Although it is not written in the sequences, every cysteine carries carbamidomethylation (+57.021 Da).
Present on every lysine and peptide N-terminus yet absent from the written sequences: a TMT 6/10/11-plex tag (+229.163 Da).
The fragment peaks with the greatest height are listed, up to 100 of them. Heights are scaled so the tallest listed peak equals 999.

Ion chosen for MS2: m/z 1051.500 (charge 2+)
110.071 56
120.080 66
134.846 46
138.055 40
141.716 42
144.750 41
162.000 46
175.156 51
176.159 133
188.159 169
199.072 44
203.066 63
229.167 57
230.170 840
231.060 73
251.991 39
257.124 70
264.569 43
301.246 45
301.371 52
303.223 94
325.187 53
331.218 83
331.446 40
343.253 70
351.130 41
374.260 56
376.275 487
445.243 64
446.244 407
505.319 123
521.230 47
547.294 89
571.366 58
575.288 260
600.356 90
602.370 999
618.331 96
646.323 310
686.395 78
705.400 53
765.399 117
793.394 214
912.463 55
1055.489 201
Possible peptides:
- TDEAFFDSENDPEK - 0.99
Calculated mass: 2100.9893 Da | Share of listed intensity explained: 72% | Bond coverage: 9 of 13 | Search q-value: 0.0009 | Source protein: HEAT repeat-containing protein 1 (HEATR1, Q9H583) | Position in protein: 1974-1987 | Organism: Homo sapiens | Stretches of unproven order: F6-D7, S8-D11
Fragment matches: {"y1": 376.275, "y2": 505.319, "y3": 602.370, "b1": 331.218, "b2": 446.244, "b3": 575.288, "b4": 646.323, "b5": 793.394, "b7": 1055.489, "a1": 303.223, "a3": 547.294, "a4": 618.331, "a5": 765.399, "internal DS": 203.066, "F immonium": 120.080, "cleaved tag": 230.170}

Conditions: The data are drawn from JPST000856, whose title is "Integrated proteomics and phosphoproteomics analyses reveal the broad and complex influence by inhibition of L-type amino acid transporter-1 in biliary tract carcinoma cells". Sampled organism(s): Homo sapiens. Sample details: strain: KKU-213; material: biliary tract cancer cells; extract: whole proteome. Peptides were generated by digestion with trypsin. The spectra were recorded on Q Exactive.